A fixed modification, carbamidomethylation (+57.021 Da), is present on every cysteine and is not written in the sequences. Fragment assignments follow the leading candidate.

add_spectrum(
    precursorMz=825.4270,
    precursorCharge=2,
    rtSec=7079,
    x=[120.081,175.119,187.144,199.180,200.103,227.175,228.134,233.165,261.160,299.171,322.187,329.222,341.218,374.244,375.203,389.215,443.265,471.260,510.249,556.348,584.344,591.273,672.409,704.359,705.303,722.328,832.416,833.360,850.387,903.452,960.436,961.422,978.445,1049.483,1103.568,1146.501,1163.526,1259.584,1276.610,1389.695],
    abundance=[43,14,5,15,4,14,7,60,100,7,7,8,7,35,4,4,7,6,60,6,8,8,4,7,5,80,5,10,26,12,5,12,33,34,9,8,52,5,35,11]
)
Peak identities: 175.119 is y1 +R, 322.187 is y2 +F, 510.249 is y4 +GM, 722.328 is y6 +PD, 850.387 is y7 +Q, 978.445 is y8 +Q, 1049.483 is y9 +A, 1163.526 is y10 +N, 1276.610 is y11 +L, 1389.695 is y12 +I, 261.160 is b2 +FL, 374.244 is b3 +I, 672.409 is b6 +LNA, 705.303 is y6-NH3, 833.360 is y7-NH3, 960.436 is y8-H2O, 961.422 is y8-NH3, 1146.501 is y10-NH3, 1259.584 is y11-NH3, 584.344 is b5-NH3, 233.165 is a2, 199.180 is int LI-CO, 200.103 is int AQ, 227.175 is int LI, 228.134 is int LN, 299.171 is int LNA, 341.218 is int ILN, 120.081 is Imm-F
Matches:
* FLILNAQQPDGMFR (confidence 0.99)
Calculated monoisotopic mass: 1648.8395 Da | Precursor mass error: -0.1 ppm | Intensity explained: 90% | Backbone bonds with an ion: 10 of 13 | Source protein: Complement C3 (LOC127354389, A0A8C4HN87) | Residues: 1090-1103 | Protein's organism: Dicentrarchus labrax

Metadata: The specimen is from Dicentrarchus labrax. Conditions of this sample: material: liver; time: 85 days of feeding. Proteins were subjected to digestion with trypsin. Mass spectrometer: Q Exactive.